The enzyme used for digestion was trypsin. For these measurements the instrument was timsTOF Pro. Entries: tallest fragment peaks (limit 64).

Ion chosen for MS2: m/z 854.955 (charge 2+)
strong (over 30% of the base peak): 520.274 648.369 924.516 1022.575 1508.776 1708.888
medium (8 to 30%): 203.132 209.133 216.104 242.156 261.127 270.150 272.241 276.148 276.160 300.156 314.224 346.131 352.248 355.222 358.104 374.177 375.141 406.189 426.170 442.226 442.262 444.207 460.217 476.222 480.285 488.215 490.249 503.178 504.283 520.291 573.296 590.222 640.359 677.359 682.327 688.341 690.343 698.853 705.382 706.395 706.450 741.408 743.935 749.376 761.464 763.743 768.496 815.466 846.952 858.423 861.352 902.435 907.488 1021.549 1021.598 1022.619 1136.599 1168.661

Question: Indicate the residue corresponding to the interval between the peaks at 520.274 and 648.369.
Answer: The spacing of 128.095 matches lysine (K), whose residue mass is 128.095.

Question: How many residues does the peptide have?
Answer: 14 residues.

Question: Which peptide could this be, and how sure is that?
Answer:
* SLLQMDPYLKPFEK (high, 99%)

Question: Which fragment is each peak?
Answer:
* 276.160 = y2
* 442.262 = b4
* 488.215 = int. LQMD
* 520.274 = y4
* 573.296 = b5
* 648.369 = y5
* 688.341 = b6
* 761.464 = y6
* 907.488 = y7-NH3
* 924.516 = y7
* 1136.599 = y9
* 1508.776 = y12
* 1708.888 = prec

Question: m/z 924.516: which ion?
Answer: m/z: 924.516 | Ion: y7 | Description: the last 7 residues (YLKPFEK), charge 1+

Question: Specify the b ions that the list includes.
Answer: b4, b5 and b6.